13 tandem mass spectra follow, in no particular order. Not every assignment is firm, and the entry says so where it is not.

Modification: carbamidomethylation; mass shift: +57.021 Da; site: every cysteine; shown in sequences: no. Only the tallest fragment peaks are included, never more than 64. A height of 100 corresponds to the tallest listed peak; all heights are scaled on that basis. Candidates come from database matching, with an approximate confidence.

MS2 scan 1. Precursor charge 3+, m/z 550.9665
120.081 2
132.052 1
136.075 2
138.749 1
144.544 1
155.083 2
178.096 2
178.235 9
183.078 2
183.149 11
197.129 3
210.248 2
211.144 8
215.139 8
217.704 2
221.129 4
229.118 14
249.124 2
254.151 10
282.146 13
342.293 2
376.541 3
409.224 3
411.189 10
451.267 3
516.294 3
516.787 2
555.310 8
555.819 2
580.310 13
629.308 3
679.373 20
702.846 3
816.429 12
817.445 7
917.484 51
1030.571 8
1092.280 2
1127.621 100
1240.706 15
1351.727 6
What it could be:
- [-18.0106]-EAVELPLTHVELYR | 0.75
Peak labels:
136.075	immonium Y
155.083	a2
183.078	b2
183.149	LP-CO internal
197.129	LT-H2O internal
211.144	LP internal
215.139	LT internal
229.118	VE internal
254.151	a3
282.146	b3
411.189	b4
451.267	y3
555.310	y9-H2O++
580.310	y4
679.373	y5
816.429	y6
817.445	b8-H2O
917.484	y7
1030.571	y8
1127.621	y9
1240.706	y10
1351.727	y11-H2O

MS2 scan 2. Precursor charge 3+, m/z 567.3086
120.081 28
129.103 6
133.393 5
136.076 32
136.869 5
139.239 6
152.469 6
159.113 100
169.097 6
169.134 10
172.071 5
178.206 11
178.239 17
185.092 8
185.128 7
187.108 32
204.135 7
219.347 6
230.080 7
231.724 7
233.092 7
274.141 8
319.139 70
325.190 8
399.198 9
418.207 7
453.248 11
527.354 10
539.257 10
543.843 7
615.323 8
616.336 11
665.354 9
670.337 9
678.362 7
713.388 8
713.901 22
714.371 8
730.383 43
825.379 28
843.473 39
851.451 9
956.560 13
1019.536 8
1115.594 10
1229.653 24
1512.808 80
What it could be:
- SVSPVDSALLNESRPK as its M+1 isotope | 0.90
Peak labels:
129.103	y1-H2O
159.113	a2
169.097	b2-H2O
185.092	SP internal
185.128	AL internal
187.108	b2
274.141	b3
615.323	y11++
616.336	y5
713.388	y13++
730.383	y6
843.473	y7
956.560	y8
1229.653	y11
1512.808	y14

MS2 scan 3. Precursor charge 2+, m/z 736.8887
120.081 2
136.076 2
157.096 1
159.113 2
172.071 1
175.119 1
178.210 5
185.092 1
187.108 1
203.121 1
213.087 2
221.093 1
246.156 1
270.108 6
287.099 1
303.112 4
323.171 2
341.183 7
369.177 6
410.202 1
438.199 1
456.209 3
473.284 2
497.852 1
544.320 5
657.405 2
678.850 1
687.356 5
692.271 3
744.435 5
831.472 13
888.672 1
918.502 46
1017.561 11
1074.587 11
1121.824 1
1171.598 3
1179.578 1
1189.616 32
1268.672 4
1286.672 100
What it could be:
- VSPN[+0.9840]GVSSSIANLAR | 0.99
Peak labels:
157.096	GV internal
159.113	a2
175.119	y1
185.092	SP internal
187.108	b2
213.087	PN[+0.9840] internal
246.156	y2
270.108	PN[+0.9840]G internal
369.177	PN[+0.9840]GV internal
438.199	b5-H2O
456.209	b5
473.284	y4
544.320	y5
657.405	y6
687.356	y14++
744.435	y7
831.472	y8
918.502	y9
1017.561	y10
1074.587	y11
1171.598	y12-H2O
1189.616	y12
1268.672	y13-H2O
1286.672	y13

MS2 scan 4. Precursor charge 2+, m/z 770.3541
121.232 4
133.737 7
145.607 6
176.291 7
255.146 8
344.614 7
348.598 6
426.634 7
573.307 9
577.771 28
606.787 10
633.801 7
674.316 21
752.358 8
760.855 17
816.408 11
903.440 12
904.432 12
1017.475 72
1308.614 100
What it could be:
- ETPGHNSGWAETPR as its M+1 isotope | 0.90
Peak labels:
255.146	y2-NH3
573.307	y5
577.771	y10++
760.855	p-H2O++
816.408	y7
903.440	y8
1017.475	y9
1308.614	y12

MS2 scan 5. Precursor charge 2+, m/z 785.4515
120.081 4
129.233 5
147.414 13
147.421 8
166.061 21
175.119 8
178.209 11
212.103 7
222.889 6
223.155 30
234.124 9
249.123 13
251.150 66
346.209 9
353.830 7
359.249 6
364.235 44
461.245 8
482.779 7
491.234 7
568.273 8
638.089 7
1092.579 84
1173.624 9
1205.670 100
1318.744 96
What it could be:
- IHILGSYQNIALAR as its M+1 isotope | 0.90
Peak labels:
175.119	y1
223.155	a2
251.150	b2
364.235	b3
1092.579	y10
1205.670	y11
1318.744	y12

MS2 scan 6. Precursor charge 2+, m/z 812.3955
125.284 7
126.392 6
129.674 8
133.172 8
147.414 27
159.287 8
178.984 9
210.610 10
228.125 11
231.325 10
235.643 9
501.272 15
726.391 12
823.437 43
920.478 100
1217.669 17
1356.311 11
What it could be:
- ASSCPSIPPPQPAGEK as its M+1 isotope | 0.90
Peak labels:
501.272	y5
726.391	y7
823.437	y8
920.478	y9
1217.669	y12

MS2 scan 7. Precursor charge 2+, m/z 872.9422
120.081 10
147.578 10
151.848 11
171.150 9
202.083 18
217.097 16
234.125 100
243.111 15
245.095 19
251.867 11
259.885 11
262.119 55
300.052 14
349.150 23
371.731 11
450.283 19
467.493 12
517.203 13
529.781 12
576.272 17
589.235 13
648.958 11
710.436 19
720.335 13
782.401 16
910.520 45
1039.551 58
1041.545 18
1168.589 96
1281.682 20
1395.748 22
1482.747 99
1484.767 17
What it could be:
- NFSNIEEAEFLFRK as its M+1 isotope | 0.99
Peak labels:
120.081	immonium F
202.083	SN internal
234.125	a2
245.095	b2-NH3
262.119	b2
349.150	b3
450.283	y3
576.272	b5
710.436	y5
910.520	y7
1039.551	y8
1168.589	y9
1281.682	y10
1395.748	y11
1482.747	y12

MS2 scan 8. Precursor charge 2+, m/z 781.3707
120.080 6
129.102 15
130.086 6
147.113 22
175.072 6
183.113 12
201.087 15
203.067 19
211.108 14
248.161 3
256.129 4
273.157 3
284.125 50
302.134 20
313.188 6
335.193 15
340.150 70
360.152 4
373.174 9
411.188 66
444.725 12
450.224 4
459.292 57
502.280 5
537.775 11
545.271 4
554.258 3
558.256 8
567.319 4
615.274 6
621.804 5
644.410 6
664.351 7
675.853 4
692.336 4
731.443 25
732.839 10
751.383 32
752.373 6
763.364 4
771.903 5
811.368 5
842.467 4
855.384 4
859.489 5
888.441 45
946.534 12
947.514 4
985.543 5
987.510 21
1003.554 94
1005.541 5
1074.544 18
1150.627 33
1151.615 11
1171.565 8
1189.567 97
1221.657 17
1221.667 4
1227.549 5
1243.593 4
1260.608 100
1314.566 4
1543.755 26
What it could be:
- DSVAN[+0.9840]SVHSTLDSTK | 0.99
Peak labels:
129.102	y1-H2O
130.086	y1-NH3
147.113	y1
175.072	a2
203.067	b2
248.161	y2
284.125	b3-H2O
302.134	b3
335.193	y3
373.174	b4
444.725	y8++
450.224	y4
537.775	y10++
621.804	y12-H2O++
664.351	y6
751.383	y7
811.368	b8
888.441	y8
987.510	y9
1074.544	y10
1171.565	y11-H2O
1189.567	y11
1227.549	b12
1243.593	y12-NH3
1260.608	y12

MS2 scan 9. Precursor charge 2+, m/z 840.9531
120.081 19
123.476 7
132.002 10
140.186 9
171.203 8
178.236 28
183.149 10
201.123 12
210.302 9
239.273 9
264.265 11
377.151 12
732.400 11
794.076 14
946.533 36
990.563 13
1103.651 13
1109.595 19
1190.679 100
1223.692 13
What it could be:
- TGM[+15.9949]AISLITPYDILR as its M+1 isotope | 0.80
Peak labels:
377.151	b4
990.563	y8
1103.651	y9
1190.679	y10

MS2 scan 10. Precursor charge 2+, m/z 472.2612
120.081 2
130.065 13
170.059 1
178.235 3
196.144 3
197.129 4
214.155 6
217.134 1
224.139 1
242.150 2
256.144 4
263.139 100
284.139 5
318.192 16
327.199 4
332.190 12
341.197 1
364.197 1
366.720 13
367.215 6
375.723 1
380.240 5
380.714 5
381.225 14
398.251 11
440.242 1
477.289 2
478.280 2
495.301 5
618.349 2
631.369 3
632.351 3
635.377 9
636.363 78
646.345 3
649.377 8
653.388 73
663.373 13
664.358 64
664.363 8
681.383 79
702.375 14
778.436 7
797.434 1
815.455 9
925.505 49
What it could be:
- QLRPWPF | 0.99
Peak labels:
120.081	immonium F
214.155	a2
224.139	b2-H2O
242.150	b2
256.144	PW-CO internal
263.139	y2
284.139	PW internal
332.190	b5-H2O++
341.197	b5++
380.240	b3-H2O
380.714	b6-H2O++
381.225	b3-NH3
398.251	b3
440.242	RPW internal
477.289	b4-H2O
478.280	b4-NH3
495.301	b4
653.388	a5
663.373	b5-H2O
664.358	b5-NH3
681.383	b5
702.375	y5
778.436	b6
815.455	y6

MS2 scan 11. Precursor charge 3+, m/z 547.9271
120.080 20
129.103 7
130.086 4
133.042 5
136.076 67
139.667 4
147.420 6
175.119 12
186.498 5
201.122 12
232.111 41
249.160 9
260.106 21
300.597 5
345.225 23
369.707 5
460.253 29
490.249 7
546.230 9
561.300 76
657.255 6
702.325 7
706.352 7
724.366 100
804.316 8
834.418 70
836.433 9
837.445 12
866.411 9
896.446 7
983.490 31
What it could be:
- VCSQAEELYTDAVR as its M+1 isotope | 0.99
Peak labels:
133.042	immonium C(cam)
136.076	immonium Y
175.119	y1
232.111	a2
260.106	b2
345.225	y3
460.253	y4
546.230	b5
561.300	y5
706.352	y6-H2O
724.366	y6
804.316	b7
837.445	y7

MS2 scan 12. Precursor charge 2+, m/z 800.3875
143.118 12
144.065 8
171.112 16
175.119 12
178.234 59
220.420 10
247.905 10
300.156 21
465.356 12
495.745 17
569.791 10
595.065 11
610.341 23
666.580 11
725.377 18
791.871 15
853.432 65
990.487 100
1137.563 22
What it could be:
- GLEYFHQN[+0.9840]GQIHR | 0.98
Peak labels:
143.118	a2
171.112	b2
175.119	y1
300.156	b3
495.745	y8++
610.341	y5
725.377	y6
791.871	p-NH3++
853.432	y7
990.487	y8
1137.563	y9

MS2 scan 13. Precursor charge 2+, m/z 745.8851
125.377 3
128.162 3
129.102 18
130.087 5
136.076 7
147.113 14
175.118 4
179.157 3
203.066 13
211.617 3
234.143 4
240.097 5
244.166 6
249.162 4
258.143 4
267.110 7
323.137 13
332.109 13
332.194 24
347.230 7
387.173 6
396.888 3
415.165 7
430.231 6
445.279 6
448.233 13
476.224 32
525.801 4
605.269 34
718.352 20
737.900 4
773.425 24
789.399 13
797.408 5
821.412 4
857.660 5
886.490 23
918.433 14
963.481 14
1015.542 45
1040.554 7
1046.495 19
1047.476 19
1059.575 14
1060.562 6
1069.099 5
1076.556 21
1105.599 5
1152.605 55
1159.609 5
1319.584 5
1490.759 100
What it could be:
- AN[-17.0265]AVHELAEQIGQK | 0.70
Peak labels:
129.102	y1-H2O
130.087	y1-NH3
147.113	y1
240.097	b3
258.143	y2-NH3
267.110	HE internal
332.194	y3
445.279	y4
448.233	a5
476.224	b5
605.269	b6
718.352	b7
773.425	y7
789.399	b8
886.490	y8
918.433	b9
1015.542	y9
1046.495	b10
1152.605	y10
1490.759	p

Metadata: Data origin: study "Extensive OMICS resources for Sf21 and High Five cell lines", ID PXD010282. The study's record names Spodoptera frugiperda and Trichoplusia ni. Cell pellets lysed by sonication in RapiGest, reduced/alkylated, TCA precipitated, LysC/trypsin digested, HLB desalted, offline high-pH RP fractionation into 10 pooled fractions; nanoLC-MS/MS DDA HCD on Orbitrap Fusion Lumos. The sample was digested using trypsin. Fragment peaks have been charge-reduced to 1+ wherever their charge could be determined.